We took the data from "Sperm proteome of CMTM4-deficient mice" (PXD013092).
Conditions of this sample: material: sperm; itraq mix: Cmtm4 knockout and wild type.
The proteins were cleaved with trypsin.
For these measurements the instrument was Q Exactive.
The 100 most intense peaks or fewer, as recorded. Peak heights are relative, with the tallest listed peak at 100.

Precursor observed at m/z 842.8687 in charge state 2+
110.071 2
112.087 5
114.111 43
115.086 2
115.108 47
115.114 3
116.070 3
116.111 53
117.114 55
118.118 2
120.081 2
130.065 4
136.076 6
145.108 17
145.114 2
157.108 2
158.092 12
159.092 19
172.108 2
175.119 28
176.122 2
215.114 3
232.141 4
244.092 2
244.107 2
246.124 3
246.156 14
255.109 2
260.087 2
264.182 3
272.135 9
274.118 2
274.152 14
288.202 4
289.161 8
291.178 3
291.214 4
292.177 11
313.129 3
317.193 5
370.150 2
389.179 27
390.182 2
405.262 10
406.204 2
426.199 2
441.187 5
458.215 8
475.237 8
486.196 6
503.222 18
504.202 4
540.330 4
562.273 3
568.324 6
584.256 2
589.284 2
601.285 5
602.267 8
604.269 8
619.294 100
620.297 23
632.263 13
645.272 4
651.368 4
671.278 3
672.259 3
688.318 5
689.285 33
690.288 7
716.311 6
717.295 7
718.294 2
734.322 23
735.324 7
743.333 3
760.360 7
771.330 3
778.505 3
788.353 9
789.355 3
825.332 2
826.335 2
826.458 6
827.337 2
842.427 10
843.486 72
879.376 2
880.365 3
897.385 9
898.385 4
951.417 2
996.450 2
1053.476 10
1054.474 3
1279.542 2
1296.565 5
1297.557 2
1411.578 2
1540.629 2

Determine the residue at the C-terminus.
R (arginine).

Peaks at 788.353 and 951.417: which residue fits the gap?
The residue mass of tyrosine (Y) is 163.063, which matches the gap of 163.064.

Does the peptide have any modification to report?
Yes, the peptide carries an iTRAQ 4-plex tag on the N-terminus and deamidation on N8.

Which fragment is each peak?
* 175.119 = y_1 +R
* 232.141 = y_2 +G
* 289.161 = y_3 +G
* 475.237 = y_4 +W
* 562.273 = y_5 +S
* 619.294 = y_6 +G
* 734.322 = y_7 +N(+0.98)
* 897.385 = y_8 +Y
* 996.450 = y_9 +V
* 1053.476 = y_10 +G
* 1296.565 = y_12 +NE
* 1411.578 = y_13 +D
* 274.152 = b_1 +(+144.10)-E
* 389.179 = b_2 +D
* 503.222 = b_3 +N
* 632.263 = b_4 +E
* 689.285 = b_5 +G
* 788.353 = b_6 +V
* 951.417 = b_7 +Y
* 157.108 = y_1-H2O
* 158.092 = y_1-NH3
* 215.114 = y_2-NH3
* 272.135 = y_3-NH3
* 458.215 = y_4-NH3
* 601.285 = y_6-H2O
* 602.267 = y_6-NH3
* 716.311 = y_7-H2O
* 717.295 = y_7-NH3
* 879.376 = y_8-H2O
* 880.365 = y_8-NH3
* 1279.542 = y_12-NH3
* 486.196 = b_3-NH3
* 671.278 = b_5-H2O
* 672.259 = b_5-NH3
* 771.330 = b_6-NH3
* 246.156 = a_1
* 604.269 = a_4
* 760.360 = a_6
* 244.092 = internal-NE
* 244.107 = internal-WG
* 246.124 = internal-SW-CO
* 260.087 = internal-N(+0.98)GS
* 274.118 = internal-SW
* 112.087 = R-NH3 immonium
* 136.076 = Y immonium
* 159.092 = W immonium
* 145.108 = whole tag
* 114.111 = reporter
* 115.108 = reporter
* 115.114 = reporter
* 116.111 = reporter
* 117.114 = reporter
* 118.118 = reporter isotope
* 176.122 = y_1 isotope
* 390.182 = b_2 isotope
* 620.297 = y_6 isotope
* 690.288 = b_5 isotope
* 718.294 = y_7-NH3 isotope
* 735.324 = y_7 isotope
* 789.355 = b_6 isotope
* 898.385 = y_8 isotope
* 1054.474 = y_10 isotope
* 1297.557 = y_12 isotope

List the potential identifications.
{"(+144.10)-EDNEGVYN(+0.98)GSWGGR": 0.99}

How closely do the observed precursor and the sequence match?
From the calculated m/z, 842.8696, an error of -1.1 ppm follows.

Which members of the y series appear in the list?
y1, y2, y3, y4, y5, y6, y7, y8, y9, y10, y12 and y13.